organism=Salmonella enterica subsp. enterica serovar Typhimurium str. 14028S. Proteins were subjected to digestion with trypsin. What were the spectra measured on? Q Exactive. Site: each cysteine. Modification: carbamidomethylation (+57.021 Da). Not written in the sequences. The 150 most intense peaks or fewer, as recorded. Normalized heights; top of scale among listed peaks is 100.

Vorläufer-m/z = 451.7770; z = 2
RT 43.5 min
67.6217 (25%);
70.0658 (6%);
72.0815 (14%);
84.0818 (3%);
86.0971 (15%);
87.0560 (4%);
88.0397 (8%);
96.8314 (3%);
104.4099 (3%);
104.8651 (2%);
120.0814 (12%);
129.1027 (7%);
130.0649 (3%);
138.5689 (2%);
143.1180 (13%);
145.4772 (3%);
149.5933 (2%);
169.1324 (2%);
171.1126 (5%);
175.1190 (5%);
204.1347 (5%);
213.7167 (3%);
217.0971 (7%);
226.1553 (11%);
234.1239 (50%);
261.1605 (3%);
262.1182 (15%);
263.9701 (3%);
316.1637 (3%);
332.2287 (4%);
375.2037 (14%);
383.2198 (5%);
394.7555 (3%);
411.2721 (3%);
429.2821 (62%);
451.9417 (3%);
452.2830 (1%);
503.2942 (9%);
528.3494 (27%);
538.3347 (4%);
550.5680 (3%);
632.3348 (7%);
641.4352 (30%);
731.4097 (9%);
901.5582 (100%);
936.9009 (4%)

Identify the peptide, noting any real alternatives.
NFLVPKGK - firm, 99%

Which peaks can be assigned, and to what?
ion	m/z
y4	429.2821
a2	234.1239
y6	641.4352
y5	528.3494
b2	262.1182
imm(L/I)	86.0971
b3	375.2037
imm(V)	72.0815
imm(F)	120.0814
internal-PK	226.1553
y1-H2O	129.1027
imm(P)	70.0658
y2	204.1347
y3	332.2287
a1	87.0560
internal-FL	261.1605
y4-H2O	411.2721
y7^2	394.7555
imm(K-NH3)	84.0818